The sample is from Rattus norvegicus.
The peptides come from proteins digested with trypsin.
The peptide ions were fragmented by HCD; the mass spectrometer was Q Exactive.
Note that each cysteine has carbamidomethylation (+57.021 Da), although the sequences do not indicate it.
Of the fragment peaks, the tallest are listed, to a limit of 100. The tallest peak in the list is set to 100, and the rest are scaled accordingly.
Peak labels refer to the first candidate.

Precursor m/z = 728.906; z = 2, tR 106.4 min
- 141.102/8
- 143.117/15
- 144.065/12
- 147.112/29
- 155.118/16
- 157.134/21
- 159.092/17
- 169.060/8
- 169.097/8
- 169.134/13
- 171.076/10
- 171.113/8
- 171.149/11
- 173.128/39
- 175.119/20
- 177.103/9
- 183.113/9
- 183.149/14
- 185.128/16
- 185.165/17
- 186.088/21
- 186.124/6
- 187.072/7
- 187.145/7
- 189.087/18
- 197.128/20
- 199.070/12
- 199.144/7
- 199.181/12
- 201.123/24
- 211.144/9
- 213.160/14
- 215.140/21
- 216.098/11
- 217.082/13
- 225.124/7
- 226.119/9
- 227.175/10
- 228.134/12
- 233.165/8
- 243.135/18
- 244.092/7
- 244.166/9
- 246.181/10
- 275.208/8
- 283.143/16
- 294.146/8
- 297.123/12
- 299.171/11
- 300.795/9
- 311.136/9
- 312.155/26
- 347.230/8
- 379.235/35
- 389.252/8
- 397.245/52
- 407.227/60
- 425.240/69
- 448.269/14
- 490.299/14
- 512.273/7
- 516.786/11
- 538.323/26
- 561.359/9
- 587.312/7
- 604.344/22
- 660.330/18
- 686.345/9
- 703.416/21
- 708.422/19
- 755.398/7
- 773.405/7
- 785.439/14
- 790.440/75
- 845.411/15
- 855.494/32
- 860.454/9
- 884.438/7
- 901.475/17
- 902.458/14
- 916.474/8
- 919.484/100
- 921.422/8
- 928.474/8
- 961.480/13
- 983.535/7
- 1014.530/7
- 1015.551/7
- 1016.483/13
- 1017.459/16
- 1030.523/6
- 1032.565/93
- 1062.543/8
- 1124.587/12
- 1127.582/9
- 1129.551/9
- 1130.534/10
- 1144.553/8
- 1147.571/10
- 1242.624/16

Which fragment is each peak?
919.484	y8
1032.565	y9
790.440	y7
425.240	b4
407.227	b4-H2O
397.245	a4
147.112	y1
538.323	b5
312.155	b3
604.344	y5
703.416	y6
197.128	a2
901.475	y8-H2O
490.299	y4
902.458	y8-NH3
516.786	y9 2+
294.146	b3-H2O
389.252	y3
275.208	y2
587.312	y5-NH3
773.405	y7-NH3
225.124	b2
1015.551	y9-NH3

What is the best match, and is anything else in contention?
* (pyro)-QISILESVNTNKK, confident, 99%

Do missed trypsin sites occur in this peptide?
1, located after K12.

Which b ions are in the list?
b2, b3, b4 and b5.

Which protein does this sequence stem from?
E3 UFM1-protein ligase 1 (Ufl1, B2GV24), residues 403 to 415; number of other genes with the same peptide: 1.